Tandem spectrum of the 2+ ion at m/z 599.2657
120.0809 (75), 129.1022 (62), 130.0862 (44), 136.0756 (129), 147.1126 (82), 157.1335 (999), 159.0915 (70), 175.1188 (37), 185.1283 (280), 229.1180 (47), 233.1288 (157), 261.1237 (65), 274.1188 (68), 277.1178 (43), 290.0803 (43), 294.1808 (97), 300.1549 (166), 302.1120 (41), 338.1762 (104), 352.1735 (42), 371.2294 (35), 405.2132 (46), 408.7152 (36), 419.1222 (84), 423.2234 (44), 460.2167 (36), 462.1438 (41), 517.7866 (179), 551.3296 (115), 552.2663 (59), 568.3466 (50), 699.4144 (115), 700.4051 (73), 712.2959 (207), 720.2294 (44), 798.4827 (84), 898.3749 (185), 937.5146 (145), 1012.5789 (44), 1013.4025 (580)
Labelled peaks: y1 147.1126, y2 294.1808, y3 423.2234, y4 552.2663, y5 712.2959, y6 898.3749, y7 1013.4025, b2 185.1283, b3 300.1549, y1-H2O 129.1022, y1-NH3 130.0862, y3-H2O 405.2132, a2 157.1335, internal ID 229.1180, internal DW-CO 274.1188, internal EF 277.1178, internal C[Carbamidomethyl]E 290.0803, internal DW 302.1120, internal C[Carbamidomethyl]EE 419.1222, internal DWC[Carbamidomethyl] 462.1438, imm F 120.0809, imm W 159.0915
Rank 1: AIDWC[Carbamidomethyl]EEFK (99%)
Mods: carbamidomethylation on C5
Share of listed intensity explained: 69%
Bonds covered: 7 of 8
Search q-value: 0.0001
Protein: L-ascorbate peroxidase (AXG93_4773s1240, A0A176WKK7)
Residues: 149-157
Organism: Marchantia polymorpha
Residues the ladder does not order: A1-I2

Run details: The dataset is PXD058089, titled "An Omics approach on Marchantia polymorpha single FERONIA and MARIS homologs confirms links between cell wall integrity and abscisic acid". This sample is of Marchantia polymorpha origin. Experimental condition: run type: fraction series; material: thallus with rhizoids; pooled conditions: Tak-1, Tak-2, Mpfer-1, Mpmri-1; extract: strong cation exchange fractionation; fraction: SCX fraction 7. Protein digestion was performed with trypsin. Spectra were recorded on Q Exactive Plus using HCD fragmentation.